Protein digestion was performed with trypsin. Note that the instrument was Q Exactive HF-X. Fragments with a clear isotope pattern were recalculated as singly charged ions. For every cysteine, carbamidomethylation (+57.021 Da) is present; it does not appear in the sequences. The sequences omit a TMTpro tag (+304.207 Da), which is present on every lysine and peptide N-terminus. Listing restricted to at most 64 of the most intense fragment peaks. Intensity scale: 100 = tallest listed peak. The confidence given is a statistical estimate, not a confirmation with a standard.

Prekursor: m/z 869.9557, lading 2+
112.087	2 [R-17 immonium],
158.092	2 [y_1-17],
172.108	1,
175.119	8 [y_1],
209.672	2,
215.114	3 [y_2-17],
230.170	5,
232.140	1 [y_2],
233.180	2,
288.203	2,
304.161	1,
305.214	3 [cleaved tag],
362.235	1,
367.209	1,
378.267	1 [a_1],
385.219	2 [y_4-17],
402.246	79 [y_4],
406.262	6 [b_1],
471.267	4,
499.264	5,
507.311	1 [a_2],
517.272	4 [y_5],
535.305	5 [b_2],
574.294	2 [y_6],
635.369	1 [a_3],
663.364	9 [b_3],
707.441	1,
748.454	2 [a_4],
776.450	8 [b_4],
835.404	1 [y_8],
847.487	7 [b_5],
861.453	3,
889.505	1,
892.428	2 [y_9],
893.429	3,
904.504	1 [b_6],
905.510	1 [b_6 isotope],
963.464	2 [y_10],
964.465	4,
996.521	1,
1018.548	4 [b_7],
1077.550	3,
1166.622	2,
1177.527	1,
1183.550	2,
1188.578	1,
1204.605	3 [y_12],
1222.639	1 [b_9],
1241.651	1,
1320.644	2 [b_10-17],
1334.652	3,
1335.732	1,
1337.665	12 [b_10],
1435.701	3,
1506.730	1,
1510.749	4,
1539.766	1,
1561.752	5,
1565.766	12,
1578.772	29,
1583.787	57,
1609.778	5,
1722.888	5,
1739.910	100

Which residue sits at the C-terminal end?
It is arginine (R).

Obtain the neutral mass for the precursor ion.
M = (m/z − 1.00728) × 2 = 1737.897 Da.

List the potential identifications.
TEQLAGNFGN(+0.98)GIGR (prob. 0.99)

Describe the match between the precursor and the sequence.
The deviation from the calculated m/z of 869.9558 is -0.1 ppm.

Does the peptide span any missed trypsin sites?
No missed cleavages.